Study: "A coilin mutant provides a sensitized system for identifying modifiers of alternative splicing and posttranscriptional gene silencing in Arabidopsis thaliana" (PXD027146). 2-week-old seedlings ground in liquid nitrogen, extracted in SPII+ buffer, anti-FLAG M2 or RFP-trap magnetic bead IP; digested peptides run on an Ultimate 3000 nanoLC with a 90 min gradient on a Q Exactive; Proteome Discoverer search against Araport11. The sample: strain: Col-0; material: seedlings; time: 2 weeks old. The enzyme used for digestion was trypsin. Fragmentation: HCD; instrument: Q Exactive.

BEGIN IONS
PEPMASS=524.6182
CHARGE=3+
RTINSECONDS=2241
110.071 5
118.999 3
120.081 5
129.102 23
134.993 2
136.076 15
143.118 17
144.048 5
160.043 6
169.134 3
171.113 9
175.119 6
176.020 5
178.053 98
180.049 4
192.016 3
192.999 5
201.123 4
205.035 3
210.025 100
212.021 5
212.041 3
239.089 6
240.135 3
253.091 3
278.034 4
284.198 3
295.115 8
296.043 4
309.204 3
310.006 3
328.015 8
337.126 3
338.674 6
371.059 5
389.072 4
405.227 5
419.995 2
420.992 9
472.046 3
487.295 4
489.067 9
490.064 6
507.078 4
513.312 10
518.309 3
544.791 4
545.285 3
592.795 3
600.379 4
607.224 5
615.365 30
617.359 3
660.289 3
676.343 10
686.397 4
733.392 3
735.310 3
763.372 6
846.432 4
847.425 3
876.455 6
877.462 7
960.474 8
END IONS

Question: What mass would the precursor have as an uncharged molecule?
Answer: Neutral mass: 1570.833 Da; formula: (m/z − 1.00728) × 3.

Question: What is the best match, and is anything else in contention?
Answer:
1. GLIAEKNC[+57.0215]APIMVR	99%

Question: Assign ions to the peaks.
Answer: 175.119 y1, 405.227 y3, 518.309 y4, 615.365 y5, 686.397 y6, 846.432 y7, 960.474 y8, 544.791 y9^2+, 171.113 b2, 284.198 b3, 143.118 a2